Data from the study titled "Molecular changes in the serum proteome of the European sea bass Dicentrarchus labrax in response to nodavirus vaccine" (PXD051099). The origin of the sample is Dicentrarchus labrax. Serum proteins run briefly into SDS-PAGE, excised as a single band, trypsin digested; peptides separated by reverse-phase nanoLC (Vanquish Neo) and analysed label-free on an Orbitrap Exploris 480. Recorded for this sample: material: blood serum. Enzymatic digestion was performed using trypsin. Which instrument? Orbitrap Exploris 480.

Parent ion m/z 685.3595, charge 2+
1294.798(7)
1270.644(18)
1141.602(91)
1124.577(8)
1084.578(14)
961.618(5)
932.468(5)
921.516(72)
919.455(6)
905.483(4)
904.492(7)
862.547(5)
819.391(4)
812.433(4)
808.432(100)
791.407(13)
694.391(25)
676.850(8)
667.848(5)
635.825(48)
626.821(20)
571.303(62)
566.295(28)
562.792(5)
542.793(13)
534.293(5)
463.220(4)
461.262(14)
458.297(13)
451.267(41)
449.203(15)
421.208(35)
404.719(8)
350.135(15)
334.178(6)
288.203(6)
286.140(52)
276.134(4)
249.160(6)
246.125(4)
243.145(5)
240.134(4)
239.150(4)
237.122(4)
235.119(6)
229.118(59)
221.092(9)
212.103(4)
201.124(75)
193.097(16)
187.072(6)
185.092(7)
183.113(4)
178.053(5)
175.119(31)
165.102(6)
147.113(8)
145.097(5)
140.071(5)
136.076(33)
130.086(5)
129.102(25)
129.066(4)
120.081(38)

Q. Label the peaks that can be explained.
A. 808.43 is y6, 1141.60 is y9, 201.12 is a2, 921.52 is y7, 571.30 is y9 2+, 229.12 is b2, 286.14 is b3, 635.83 is y10 2+, 451.27 is y3, 421.21 is a4, 136.08 is immonium Y, 175.12 is y1, 566.30 is y4, 694.39 is y5, 626.82 is y10-H2O 2+, 1270.64 is y10, 193.10 is internal GY-CO, 449.20 is b4, 350.14 is internal EGY, 461.26 is y7 2+, 1084.58 is y8, 542.79 is y8 2+, 791.41 is y6-NH3, 221.09 is internal GY, 1124.58 is y9-NH3, 404.72 is y6 2+, 676.85 is precursor-NH3 2+, 904.49 is y7-NH3, 919.46 is b8, 334.18 is internal GYI, 187.07 is internal EG, 288.20 is y2, 562.79 is y9-NH3 2+, 243.15 is internal NK, 463.22 is internal EGYI

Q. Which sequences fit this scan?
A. VEGYINKDYLR
Posterior probability: 0.99
Other possibilities: none

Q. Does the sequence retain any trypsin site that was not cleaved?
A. It contains 1, located after K7.

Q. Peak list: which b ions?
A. b2, b3, b4 and b8.